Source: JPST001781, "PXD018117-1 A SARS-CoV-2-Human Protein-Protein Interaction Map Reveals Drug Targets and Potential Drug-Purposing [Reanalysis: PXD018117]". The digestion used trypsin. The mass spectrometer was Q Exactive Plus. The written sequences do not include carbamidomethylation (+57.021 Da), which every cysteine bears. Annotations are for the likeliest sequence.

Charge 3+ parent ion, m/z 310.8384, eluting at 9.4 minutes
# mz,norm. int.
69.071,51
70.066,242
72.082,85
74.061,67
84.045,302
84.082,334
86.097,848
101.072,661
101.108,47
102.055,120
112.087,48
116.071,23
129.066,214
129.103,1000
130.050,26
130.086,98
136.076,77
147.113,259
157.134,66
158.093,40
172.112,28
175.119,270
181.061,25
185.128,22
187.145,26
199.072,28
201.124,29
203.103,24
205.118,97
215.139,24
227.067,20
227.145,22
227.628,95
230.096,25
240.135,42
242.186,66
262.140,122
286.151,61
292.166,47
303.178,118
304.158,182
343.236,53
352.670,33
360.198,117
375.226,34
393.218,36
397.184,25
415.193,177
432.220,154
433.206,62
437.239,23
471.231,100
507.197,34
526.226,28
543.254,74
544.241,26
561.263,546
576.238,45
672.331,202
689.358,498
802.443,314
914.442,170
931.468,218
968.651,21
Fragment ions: 175.119 -> y1, 303.178 -> y2, 432.220 -> y3, 561.263 -> y4, 689.358 -> y5, 802.443 -> y6, 129.066 -> b2, 158.093 -> y1-17, 286.151 -> y2-17, 415.193 -> y3-17, 543.254 -> y4-18, 544.241 -> y4-17, 672.331 -> y5-17, 101.072 -> a2, 157.134 -> internal AL-28, 185.128 -> internal AL, 242.186 -> internal LK, 84.045 -> imm. E-18, 84.082 -> imm. K-17, 86.097 -> imm. L/I, 101.108 -> imm. K, 102.055 -> imm. E, 112.087 -> imm. R-17
Ranking:
- GALKEEQR (near certain)
PTMs: none | Elemental formula: C38H67N13O14 | Calculated mass: 929.4930 Da | Intensity explained: 58% | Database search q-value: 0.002